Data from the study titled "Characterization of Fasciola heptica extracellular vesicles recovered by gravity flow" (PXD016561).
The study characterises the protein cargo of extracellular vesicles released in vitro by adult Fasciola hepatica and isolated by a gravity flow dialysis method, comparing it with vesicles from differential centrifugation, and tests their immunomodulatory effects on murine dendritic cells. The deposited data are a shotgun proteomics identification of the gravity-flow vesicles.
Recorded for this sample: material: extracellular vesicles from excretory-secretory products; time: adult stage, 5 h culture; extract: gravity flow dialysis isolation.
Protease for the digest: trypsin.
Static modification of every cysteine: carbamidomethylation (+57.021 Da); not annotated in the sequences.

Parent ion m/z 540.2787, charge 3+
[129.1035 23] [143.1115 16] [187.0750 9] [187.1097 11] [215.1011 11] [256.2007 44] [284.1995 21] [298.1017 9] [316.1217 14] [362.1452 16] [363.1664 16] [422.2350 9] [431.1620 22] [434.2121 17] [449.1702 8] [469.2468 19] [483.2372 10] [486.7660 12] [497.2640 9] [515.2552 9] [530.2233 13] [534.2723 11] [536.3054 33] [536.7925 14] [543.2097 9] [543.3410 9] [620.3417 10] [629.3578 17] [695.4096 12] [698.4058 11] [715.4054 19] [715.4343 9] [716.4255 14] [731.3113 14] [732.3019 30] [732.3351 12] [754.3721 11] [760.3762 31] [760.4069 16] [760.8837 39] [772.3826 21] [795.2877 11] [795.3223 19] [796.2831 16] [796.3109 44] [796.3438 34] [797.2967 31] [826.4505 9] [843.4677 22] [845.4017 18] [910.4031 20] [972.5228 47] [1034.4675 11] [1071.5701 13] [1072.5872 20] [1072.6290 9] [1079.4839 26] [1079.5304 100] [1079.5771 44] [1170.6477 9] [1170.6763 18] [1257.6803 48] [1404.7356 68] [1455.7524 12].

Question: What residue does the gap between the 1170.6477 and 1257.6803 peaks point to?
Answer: Measured gap 87.0326 versus residue mass 87.0320: a match to serine (S).

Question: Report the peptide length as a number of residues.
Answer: Number of residues: 14.

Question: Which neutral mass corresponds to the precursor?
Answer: 1617.814 Da = 3 × (m/z − 1.00728).

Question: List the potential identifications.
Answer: VDM[Oxidation]SVVEQGQQVKR
Match probability: 99%

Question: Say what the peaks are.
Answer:
m/z 1404.7356: y12
m/z 1257.6803: y11
m/z 972.5228: y8
m/z 760.8837: y13^2 M+1
m/z 536.3054: y9^2
m/z 760.3762: y13^2
m/z 843.4677: y7
m/z 431.1620: b4-H2O
m/z 629.3578: y11^2
m/z 362.1452: b3
m/z 1071.5701: y9
m/z 530.2233: b5-H2O
m/z 486.7660: y8^2
m/z 1455.7524: y13-CH4SO
m/z 534.2723: prec-H2O^3
m/z 187.1097: a2
m/z 215.1011: b2
m/z 698.4058: y6-NH3
m/z 620.3417: y11-H2O^2
m/z 422.2350: y7^2
m/z 715.4343: y6
m/z 826.4505: y7-NH3
m/z 1170.6477: y10
m/z 449.1702: b4

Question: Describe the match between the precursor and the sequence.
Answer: A theoretical m/z of 540.2788 puts the error at -0.1 ppm.

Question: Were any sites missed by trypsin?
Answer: The missed-cleavage count is 1, with no cut after K13.

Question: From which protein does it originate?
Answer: Otoferlin (D915_003628, A0A4E0S279), residues 339 to 352.

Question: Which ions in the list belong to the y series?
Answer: y6, y7, y8, y9, y10, y11, y12 and y13.